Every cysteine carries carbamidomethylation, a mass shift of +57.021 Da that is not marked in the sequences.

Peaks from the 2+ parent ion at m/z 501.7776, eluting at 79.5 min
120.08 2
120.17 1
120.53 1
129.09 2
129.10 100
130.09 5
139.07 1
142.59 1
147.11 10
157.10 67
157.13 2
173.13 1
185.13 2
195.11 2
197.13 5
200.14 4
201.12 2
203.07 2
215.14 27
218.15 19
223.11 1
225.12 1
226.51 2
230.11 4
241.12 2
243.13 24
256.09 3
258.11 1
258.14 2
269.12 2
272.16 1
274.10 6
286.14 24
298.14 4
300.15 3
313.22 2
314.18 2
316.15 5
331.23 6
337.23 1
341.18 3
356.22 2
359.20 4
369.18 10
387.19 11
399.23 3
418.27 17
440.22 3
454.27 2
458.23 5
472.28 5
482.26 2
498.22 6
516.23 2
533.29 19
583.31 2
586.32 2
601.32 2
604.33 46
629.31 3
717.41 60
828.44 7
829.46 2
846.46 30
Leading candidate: [Carbamyl]-LELADSLAK, 85%; or other, 15%
Mods: carbamylation on the N-terminus
Molecular formula: C43H75N11O16
Error: +1.3 ppm
Cleavages seen: 8 of 8
Measured neutral mass: 1001.541 Da
Stretches of unproven order: none
Peak assignments:
129.10  a1
130.09  y1-NH3
147.11  y1
157.10  b1
157.13  LA-CO internal
185.13  LA internal
200.14  y2-H2O
201.12  y2-NH3
203.07  DS internal
215.14  EL-CO internal
218.15  y2
225.12  EL-H2O internal
243.13  EL internal
256.09  ADS-H2O internal
258.14  a2
272.16  SLA internal
274.10  ADS internal
286.14  b2
298.14  DSL-H2O internal
300.15  LAD internal
316.15  DSL internal
331.23  y3
387.19  LADS internal
399.23  b3
418.27  y4
533.29  y5
586.32  y6-H2O
604.33  y6
717.41  y7
828.44  y8-H2O
846.46  y8

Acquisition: Species of origin: Sporothrix sp. Extracellular vesicles were isolated from two sporotrichosis agents, Sporothrix brasiliensis and Sporothrix schenckii, grown on solid medium, and their protein cargo was characterised by label-free proteomics to find shared and species-specific components. Three biological replicates per species were run, mostly in technical duplicate. enzyme=trypsin. Spectra from Orbitrap Exploris 480, fragmentation method HCD.